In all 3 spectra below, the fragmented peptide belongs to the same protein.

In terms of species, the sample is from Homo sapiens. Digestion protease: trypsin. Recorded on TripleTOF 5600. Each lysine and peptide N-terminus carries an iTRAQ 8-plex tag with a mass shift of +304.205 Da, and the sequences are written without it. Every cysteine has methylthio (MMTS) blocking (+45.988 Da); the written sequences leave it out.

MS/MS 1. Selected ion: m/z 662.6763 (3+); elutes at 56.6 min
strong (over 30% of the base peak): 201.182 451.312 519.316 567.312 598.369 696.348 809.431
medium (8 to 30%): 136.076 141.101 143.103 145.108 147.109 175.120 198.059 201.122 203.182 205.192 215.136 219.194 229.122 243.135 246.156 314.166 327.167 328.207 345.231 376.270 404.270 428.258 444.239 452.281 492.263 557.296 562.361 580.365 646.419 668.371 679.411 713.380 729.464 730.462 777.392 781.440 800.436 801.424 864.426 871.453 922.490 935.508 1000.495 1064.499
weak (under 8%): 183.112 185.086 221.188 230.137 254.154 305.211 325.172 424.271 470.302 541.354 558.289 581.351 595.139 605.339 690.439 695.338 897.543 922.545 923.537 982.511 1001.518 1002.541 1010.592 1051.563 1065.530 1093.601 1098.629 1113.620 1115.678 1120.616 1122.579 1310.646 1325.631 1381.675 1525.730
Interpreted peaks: {"175.12": "y1 +R", "246.16": "y2 +A", "492.26": "y4 +M[+15.9949]V", "605.34": "y5 +I", "777.39": "y7 +DG", "864.43": "y8 +S", "1064.50": "y10 +EA", "452.28": "b1 +F", "567.31": "b2 +D", "696.35": "b3 +E", "809.43": "b4 +I", "1051.56": "b6 +LE", "1122.58": "b7 +A", "1381.68": "b10 +SDG", "598.37": "y6-64", "781.44": "a4", "305.21": "intact tag"}
Putative peptide: FDEILEASDGIM[+15.9949]VAR - 99%

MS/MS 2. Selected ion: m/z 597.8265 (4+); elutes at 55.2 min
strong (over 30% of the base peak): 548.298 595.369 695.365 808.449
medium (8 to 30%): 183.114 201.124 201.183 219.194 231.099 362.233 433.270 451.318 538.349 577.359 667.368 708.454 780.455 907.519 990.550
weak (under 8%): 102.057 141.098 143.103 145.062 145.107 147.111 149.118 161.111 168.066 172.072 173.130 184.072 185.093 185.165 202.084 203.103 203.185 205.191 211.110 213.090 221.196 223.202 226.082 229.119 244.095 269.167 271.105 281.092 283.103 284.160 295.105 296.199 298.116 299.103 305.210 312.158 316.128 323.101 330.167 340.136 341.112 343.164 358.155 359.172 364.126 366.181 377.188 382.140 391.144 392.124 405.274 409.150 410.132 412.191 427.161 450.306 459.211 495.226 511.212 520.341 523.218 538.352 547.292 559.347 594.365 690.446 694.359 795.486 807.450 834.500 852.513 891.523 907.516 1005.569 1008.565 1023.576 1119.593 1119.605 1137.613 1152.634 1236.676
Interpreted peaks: {"451.32": "y1 +K", "538.35": "y2 +S", "595.37": "y3 +G", "708.45": "y4 +L", "795.49": "y5 +S", "852.51": "y6 +G", "1023.58": "y8 +NG", "362.23": "b1 +G", "433.27": "b2 +A", "548.30": "b3 +D", "695.37": "b4 +F", "808.45": "b5 +L", "907.52": "b6 +V", "1008.57": "b7 +T", "1137.61": "b8 +E", "1236.68": "b9 +V", "520.34": "y2-18", "577.36": "y3-18", "690.45": "y4-18", "834.50": "y6-18", "891.52": "y7-18", "1005.57": "y8-18", "990.55": "b7-18", "1119.61": "b8-18", "405.27": "a2", "667.37": "a4", "780.46": "a5", "145.06": "internal-GS", "172.07": "internal-NG", "173.13": "internal-VT-28", "183.11": "internal-VT-18", "184.07": "internal-GGS-18", "201.12": "internal-VT", "202.08": "internal-GGS", "203.10": "internal-TE-28", "229.12": "internal-EV", "231.10": "internal-TE", "312.16": "internal-VTE-18", "330.17": "internal-VTE", "459.21": "internal-TEVE", "305.21": "intact tag"}
Putative peptide: GADFLVTEVENGGSLGSK - 99%

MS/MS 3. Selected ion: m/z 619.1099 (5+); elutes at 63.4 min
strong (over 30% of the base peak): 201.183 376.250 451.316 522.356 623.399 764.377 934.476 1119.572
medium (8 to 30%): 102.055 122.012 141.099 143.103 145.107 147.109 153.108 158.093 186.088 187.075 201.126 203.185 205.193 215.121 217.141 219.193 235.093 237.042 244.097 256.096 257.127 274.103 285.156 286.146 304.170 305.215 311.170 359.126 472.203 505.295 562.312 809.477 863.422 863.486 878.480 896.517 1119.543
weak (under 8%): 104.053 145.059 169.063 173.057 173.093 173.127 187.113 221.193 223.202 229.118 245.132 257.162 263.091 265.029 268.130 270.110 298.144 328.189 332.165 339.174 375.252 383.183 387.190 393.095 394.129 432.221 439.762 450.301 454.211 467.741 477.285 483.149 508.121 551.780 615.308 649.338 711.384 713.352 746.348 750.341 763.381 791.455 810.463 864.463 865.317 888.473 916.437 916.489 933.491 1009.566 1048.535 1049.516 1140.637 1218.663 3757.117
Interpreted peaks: {"451.32": "y1 +K", "522.36": "y2 +A", "623.40": "y3 +T", "809.48": "y5 +GE", "1009.57": "y7 +LS", "1140.64": "y8 +M", "376.25": "b1 +A", "505.30": "b2 +E", "562.31": "b3 +G", "649.34": "b4 +S", "764.38": "b5 +D", "934.48": "b7 +VA", "1048.54": "b8 +N", "1119.57": "b9 +A", "791.46": "y5-18", "878.48": "y6-18", "746.35": "b5-18", "158.09": "internal-AN-28", "173.06": "internal-DG", "173.09": "internal-TA", "186.09": "internal-AN", "229.12": "internal-LD", "245.13": "internal-IM", "257.13": "internal-ANA", "274.10": "internal-EGS", "285.16": "internal-VAN", "328.19": "internal-VLD", "332.17": "internal-MLS", "387.19": "internal-LSGE", "394.13": "internal-CIM", "102.06": "imm. E", "104.05": "imm. M", "305.22": "intact tag"}
Putative peptide: AEGSDVANAVLDGADCIMLSGETAK - 99%

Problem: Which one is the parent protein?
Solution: Pyruvate kinase PKM (PKM, P14618).

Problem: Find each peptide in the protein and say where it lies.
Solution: GADFLVTEVENGGSLGSK (189-206), FDEILEASDGIMVAR (280-294), AEGSDVANAVLDGADCIMLSGETAK (343-367).

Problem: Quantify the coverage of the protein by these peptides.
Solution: 58 of 531 residues (11%).